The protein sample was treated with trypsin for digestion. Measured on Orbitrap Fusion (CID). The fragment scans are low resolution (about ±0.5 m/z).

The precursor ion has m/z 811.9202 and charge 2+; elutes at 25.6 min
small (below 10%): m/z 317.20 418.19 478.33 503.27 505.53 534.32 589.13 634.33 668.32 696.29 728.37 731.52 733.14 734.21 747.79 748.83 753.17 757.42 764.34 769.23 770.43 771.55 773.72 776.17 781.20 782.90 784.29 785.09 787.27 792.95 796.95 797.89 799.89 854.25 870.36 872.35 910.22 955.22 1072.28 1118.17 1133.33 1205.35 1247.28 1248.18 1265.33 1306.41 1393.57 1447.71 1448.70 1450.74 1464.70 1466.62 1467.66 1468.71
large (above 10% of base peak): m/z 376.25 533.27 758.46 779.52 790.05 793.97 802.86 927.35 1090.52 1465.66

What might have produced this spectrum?
[TMT6plex]-STDYGTTYEK[TMT6plex]
Confidence: 99%
Competing matches: none close

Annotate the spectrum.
[(1090.52, "y7"), (533.27, "b3"), (802.86, "parent-H2O²⁺"), (376.25, "y1"), (927.35, "y6"), (696.29, "b4"), (534.32, "b3 M+1"), (854.25, "b6"), (870.36, "y5"), (753.17, "b5"), (317.20, "b1"), (418.19, "b2")]